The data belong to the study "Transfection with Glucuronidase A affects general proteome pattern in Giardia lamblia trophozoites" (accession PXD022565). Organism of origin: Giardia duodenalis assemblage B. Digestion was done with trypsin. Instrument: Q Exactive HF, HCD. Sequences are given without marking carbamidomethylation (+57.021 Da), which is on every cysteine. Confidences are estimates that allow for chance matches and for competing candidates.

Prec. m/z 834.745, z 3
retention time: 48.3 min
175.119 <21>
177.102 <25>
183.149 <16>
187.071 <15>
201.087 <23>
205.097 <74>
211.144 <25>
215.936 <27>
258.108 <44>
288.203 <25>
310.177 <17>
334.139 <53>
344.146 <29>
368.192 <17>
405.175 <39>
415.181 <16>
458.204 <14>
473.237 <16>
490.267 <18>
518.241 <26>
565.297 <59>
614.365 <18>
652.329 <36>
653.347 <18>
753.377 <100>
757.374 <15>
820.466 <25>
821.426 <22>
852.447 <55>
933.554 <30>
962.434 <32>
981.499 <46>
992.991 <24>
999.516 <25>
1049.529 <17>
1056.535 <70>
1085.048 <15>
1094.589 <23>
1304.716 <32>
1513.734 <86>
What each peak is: 310.177 is y2 +YK, 565.297 is y5 +PSA, 652.329 is y6 +S, 753.377 is y7 +T, 852.447 is y8 +V, 999.516 is y9 +F, 1056.535 is y10 +G, 1513.734 is y14, 757.374 is y14^2, 821.426 is y15^2 +K, 992.991 is y18^2 +DDL, 1049.529 is y19^2 +L, 1085.048 is y20^2 +A, 205.097 is b2 +FG, 334.139 is b3 +E, 405.175 is b4 +A, 981.499 is y9-H2O, 177.102 is a2, 187.071 is int GE, 201.087 is int EA, 258.108 is int GEA, 344.146 is int LDD, 415.181 is int ALDD, 458.204 is int PSCL
Best hit: FGEALDDLKPSCLGFVTSPSAYK - confident, 99%
Formula: C113H172N26O36S | Matched intensity: 71% | Backbone bonds with an ion: 13 of 22 | Neutral mass: 2501.213 Da | Residues whose order the peaks leave open: F1-G2, D6-L8, P10-L13, P19-A21, Y22-K23